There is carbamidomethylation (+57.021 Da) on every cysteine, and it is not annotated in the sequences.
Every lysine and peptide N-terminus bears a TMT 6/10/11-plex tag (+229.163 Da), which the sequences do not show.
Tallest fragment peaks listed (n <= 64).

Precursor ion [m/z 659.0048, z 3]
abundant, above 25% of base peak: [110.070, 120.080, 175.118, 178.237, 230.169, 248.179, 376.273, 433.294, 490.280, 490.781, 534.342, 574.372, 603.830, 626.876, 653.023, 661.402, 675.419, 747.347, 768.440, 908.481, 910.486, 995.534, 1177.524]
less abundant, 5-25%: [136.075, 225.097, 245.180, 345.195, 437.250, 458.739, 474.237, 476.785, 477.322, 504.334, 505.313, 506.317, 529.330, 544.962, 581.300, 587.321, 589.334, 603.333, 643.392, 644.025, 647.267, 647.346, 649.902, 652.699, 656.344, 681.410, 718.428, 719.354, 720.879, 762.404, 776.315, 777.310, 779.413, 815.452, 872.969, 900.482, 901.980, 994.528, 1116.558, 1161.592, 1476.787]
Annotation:
230.169	intact tag
574.372	y3
110.070	Imm-H
747.347	b4
376.273	y1
1177.524	b8
120.080	Imm-F
661.402	y4
477.322	y2
474.237	b2
719.354	a4
643.392	y4-H2O
587.321	b3
ID: EDLCPAFDHSPTK
Assignment confidence: 98%
Calculated mass: 1973.9923 Da
Intensity explained: 30%
Backbone bonds with an ion: 8 of 12
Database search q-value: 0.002
Species: Felis catus
Observed mass: 1973.993 Da

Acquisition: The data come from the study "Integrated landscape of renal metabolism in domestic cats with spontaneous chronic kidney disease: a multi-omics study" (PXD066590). Species: Felis catus. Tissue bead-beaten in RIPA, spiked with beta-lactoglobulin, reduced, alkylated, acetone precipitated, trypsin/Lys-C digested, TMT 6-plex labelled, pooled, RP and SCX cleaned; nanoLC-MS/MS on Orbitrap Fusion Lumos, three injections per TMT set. The sample: material: kidney cortex. Proteins were subjected to digestion with trypsin. The spectra were recorded on Orbitrap Fusion Lumos.